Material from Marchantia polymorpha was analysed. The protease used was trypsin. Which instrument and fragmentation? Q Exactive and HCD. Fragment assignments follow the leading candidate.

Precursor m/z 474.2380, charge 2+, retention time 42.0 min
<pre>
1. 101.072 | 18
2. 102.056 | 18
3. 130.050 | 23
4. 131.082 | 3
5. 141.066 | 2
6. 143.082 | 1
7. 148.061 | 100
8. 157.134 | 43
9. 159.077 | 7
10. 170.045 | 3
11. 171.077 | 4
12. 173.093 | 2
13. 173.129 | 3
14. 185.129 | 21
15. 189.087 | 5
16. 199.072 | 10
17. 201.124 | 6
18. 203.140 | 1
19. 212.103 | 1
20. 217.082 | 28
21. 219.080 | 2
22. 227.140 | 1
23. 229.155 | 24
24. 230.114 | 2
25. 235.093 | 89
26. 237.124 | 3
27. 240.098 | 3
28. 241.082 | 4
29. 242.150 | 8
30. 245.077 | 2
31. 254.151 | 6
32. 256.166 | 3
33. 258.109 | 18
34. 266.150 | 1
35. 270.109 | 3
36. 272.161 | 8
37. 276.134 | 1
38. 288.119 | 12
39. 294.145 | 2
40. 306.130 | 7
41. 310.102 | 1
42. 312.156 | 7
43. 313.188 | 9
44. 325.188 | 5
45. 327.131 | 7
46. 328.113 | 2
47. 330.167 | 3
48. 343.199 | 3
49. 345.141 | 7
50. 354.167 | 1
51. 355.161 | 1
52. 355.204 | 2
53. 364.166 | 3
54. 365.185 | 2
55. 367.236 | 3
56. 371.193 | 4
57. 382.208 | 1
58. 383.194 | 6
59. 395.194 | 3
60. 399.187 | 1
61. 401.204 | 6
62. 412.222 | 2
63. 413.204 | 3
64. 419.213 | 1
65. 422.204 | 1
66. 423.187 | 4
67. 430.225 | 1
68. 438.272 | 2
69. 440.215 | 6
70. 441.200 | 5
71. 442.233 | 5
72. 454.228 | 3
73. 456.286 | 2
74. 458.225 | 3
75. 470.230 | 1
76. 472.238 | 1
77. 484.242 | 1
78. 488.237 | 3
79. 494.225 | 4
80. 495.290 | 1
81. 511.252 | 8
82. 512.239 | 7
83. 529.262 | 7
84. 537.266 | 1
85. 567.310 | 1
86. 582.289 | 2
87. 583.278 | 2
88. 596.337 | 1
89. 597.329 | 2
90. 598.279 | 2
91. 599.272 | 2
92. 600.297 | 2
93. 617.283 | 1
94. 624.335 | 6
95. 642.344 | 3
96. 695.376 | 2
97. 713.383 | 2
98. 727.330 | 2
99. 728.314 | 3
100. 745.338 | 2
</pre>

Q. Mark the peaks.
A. 148.061 [y1]; 235.093 [y2]; 306.130 [y3]; 419.213 [y4]; 185.129 [b2]; 313.188 [b3]; 442.233 [b4]; 529.262 [b5]; 642.344 [b6]; 713.383 [b7]; 130.050 [y1-H2O]; 217.082 [y2-H2O]; 288.119 [y3-H2O]; 401.204 [y4-H2O]; 488.237 [y5-H2O]; 617.283 [y6-H2O]; 745.338 [y7-H2O]; 511.252 [b5-H2O]; 512.239 [b5-NH3]; 624.335 [b6-H2O]; 695.376 [b7-H2O]; 157.134 [a2]; 131.082 [internal-AS-CO]; 141.066 [internal-AS-H2O]; 159.077 [internal-AS]; 173.129 [internal-SL-CO]; 201.124 [internal-SL]; 230.114 [internal-QE-CO]; 240.098 [internal-QE-H2O]; 242.150 [internal-LQ]; 254.151 [internal-SLA-H2O]; 258.109 [internal-QE]; 272.161 [internal-SLA]; 312.156 [internal-ESL-H2O]; 327.131 [internal-QES-H2O]; 330.167 [internal-ESL]; 345.141 [internal-QES]; 371.193 [internal-LQE]; 458.225 [internal-LQES]; 101.072 [immonium Q]; 102.056 [immonium E]

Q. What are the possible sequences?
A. ALQESLASE, confident

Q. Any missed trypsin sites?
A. No.

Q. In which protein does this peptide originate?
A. F-ATPase gamma subunit (Mp_5g19870, A0AAF6BK76), residues 327 to 335; the same sequence is also encoded elsewhere (other genes: 1).

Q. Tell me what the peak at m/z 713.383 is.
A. The peak at m/z 713.383 belongs to b7, i.e. the first 7 residues (ALQESLA), charge 1+.